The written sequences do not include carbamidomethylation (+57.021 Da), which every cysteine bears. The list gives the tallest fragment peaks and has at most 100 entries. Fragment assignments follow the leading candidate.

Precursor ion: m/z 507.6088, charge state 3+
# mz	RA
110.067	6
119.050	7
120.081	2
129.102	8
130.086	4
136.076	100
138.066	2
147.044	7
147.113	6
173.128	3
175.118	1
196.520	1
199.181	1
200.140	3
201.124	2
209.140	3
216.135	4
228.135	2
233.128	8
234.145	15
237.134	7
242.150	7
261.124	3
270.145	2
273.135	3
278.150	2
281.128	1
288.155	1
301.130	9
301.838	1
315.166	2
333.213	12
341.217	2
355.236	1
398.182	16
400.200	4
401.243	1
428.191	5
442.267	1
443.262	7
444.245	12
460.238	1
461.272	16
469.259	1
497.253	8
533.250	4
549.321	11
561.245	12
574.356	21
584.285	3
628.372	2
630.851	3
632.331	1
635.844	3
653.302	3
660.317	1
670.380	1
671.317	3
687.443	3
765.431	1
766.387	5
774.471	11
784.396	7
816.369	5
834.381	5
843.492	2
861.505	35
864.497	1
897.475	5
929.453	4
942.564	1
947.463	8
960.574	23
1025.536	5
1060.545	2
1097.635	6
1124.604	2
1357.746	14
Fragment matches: y1-18 = 129.102, y1-17 = 130.086, imm Y = 136.076, y1 = 147.113, int. SL-28 = 173.128, int. QV-28 = 200.140, int. SL = 201.124, int. HV-28 = 209.140, y2-18 = 216.135, int. QV = 228.135, a2 = 233.128, y2 = 234.145, int. HV = 237.134, int. IQ = 242.150, b2 = 261.124, int. SSL-18 = 270.145, int. YH-28 = 273.135, b4^2 = 281.128, int. SSL = 288.155, int. YH = 301.130, int. QVS = 315.166, y3 = 333.213, int. IQV = 341.217, int. LIQ = 355.236, int. PYH = 398.182, int. YHV = 400.200, int. SLIQ = 442.267, y4-18 = 443.262, y4-17 = 444.245, y4 = 461.272, int. PYHV = 497.253, a4 = 533.250, y10^2 = 549.321, b4 = 561.245, y5 = 574.356, int. PYHVS = 584.285, y11^2 = 630.851, b5 = 660.317, int. PYHVSS = 671.317, y6 = 687.443, y7 = 774.471, b7-18 = 816.369, b7 = 834.381, y8-18 = 843.492, y8 = 861.505, b8-18 = 929.453, y9-18 = 942.564, b8 = 947.463, y9 = 960.574, b9 = 1060.545, y10 = 1097.635, y12 = 1357.746
Candidate peptides:
1. YPYHVSSLIQVSK | firm, 99%
Modifications: none; Formula: C71H109N17O20; Calculated mass: 1519.8035 Da; Precursor error: +0.7 ppm; Intensity explained: 86%; Backbone bonds with an ion: 12 of 12; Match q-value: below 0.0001; Source protein: Ribosome quality control complex subunit 1 (SMACR_08245, A0A8S8ZP20); Protein positions: 290-302; Observed mass: 1519.805 Da

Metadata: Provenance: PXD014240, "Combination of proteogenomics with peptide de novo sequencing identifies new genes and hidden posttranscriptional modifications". The sample comes from Sordaria macrospora. The proteins underwent trypsin digestion.